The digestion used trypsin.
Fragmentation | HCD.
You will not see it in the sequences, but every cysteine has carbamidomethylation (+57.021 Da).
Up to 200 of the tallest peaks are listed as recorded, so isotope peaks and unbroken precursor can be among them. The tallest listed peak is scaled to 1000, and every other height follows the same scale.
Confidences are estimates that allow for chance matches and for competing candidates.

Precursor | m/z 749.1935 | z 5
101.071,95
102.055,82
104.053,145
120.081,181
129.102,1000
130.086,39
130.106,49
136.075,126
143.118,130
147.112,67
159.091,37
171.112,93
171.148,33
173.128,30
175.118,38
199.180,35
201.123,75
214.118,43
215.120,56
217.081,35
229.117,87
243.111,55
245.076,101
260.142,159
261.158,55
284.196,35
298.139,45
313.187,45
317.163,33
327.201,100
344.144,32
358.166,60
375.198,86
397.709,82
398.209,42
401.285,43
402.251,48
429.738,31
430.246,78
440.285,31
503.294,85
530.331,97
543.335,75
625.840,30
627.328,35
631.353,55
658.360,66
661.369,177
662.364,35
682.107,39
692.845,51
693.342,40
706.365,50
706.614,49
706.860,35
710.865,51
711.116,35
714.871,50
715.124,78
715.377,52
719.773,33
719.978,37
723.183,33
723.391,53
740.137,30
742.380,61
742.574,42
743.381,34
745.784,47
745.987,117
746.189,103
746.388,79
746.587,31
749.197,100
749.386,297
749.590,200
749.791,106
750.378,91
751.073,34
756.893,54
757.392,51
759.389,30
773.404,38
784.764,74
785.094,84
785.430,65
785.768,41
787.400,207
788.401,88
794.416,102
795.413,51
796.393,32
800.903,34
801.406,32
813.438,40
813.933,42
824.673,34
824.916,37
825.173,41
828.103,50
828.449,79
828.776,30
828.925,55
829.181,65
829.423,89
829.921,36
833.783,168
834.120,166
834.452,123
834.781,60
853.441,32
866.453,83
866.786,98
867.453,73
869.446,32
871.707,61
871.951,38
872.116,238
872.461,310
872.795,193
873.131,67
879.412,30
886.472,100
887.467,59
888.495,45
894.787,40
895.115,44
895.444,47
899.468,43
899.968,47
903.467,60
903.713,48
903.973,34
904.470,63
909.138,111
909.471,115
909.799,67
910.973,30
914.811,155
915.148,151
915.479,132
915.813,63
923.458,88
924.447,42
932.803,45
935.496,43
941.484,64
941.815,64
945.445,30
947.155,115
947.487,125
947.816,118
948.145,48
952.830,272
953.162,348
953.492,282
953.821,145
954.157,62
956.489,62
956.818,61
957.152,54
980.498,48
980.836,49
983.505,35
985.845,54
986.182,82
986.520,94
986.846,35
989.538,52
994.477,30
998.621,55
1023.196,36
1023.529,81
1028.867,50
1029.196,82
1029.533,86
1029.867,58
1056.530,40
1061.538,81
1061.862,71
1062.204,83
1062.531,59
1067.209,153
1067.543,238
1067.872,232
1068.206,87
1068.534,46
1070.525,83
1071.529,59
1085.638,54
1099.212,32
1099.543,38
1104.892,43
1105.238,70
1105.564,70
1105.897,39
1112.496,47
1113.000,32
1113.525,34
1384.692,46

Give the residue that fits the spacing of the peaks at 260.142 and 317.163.
The separation is 57.021, consistent with glycine (G) at residue mass 57.021.

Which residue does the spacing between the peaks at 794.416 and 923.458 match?
The observed gap, 129.042, agrees with the residue mass of glutamate (E), 129.043.

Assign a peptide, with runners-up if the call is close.
MKGLIDEVNQDFTNRINKLKNSLFEYQKNNK
Assignment confidence: 99%

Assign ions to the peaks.
| m/z | ion |
|---|---|
| 147.112 | y1 |
| 261.158 | y2 |
| 375.198 | y3 |
| 503.294 | y4 |
| 631.353 | y5 |
| 794.416 | y6 |
| 397.709 | y6 2+ |
| 923.458 | y7 |
| 1070.525 | y8 |
| 1384.692 | y11 |
| 692.845 | y11 2+ |
| 756.893 | y12 2+ |
| 813.438 | y13 2+ |
| 751.073 | y18 3+ |
| 784.764 | y19 3+ |
| 833.783 | y20 3+ |
| 914.811 | y22 3+ |
| 952.830 | y23 3+ |
| 985.845 | y24 3+ |
| 1028.867 | y25 3+ |
| 1067.209 | y26 3+ |
| 1104.892 | y27 3+ |
| 260.142 | b2 |
| 317.163 | b3 |
| 430.246 | b4 |
| 543.335 | b5 |
| 658.360 | b6 |
| 787.400 | b7 |
| 886.472 | b8 |
| 706.365 | b18 3+ |
| 983.505 | b25 3+ |
| 129.102 | y1-H2O |
| 130.086 | y1-NH3 |
| 358.166 | y3-NH3 |
| 869.446 | b8-NH3 |
| 402.251 | a4 |
| 745.784 | precursor-NH3 5+ |
| 749.197 | precursor 5+ |
| 284.196 | int GLI |
| 344.144 | int DEV |
| 101.071 | Imm-Q |
| 102.055 | Imm-E |
| 104.053 | Imm-M |
| 120.081 | Imm-F |
| 136.075 | Imm-Y |
| 130.106 | y1-H2O M+1 |
| 398.209 | y6 2+ M+1 |
| 693.342 | y11 2+ M+1 |
| 745.987 | precursor-NH3 5+ M+1 |
| 746.189 | precursor-NH3 5+ M+2 |
| 746.388 | precursor-NH3 5+ M+3 |
| 757.392 | y12 2+ M+1 |
| 785.094 | y19 3+ M+1 |
| 785.430 | y19 3+ M+2 |
| 785.768 | y19 3+ M+3 |
| 788.401 | b7 M+1 |
| 795.413 | y6 M+1 |
| 813.933 | y13 2+ M+1 |
| 834.120 | y20 3+ M+1 |
| 834.452 | y20 3+ M+2 |
| 834.781 | y20 3+ M+3 |
| 915.148 | y22 3+ M+1 |
| 915.479 | y22 3+ M+2 |
| 915.813 | y22 3+ M+3 |
| 953.162 | y23 3+ M+1 |
| 953.492 | y23 3+ M+2 |
| 953.821 | y23 3+ M+3 |
| 986.182 | y24 3+ M+1 |
| 986.520 | y24 3+ M+2 |
| 986.846 | y24 3+ M+3 |
| 1029.196 | y25 3+ M+1 |
| 1029.533 | y25 3+ M+2 |
| 1029.867 | y25 3+ M+3 |
| 1067.543 | y26 3+ M+1 |
| 1067.872 | y26 3+ M+2 |
| 1068.206 | y26 3+ M+3 |
| 1071.529 | y8 M+1 |

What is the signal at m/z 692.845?
That's y11 2+ at m/z 692.845, in other words the last 11 residues (NSLFEYQKNNK), charge 2+.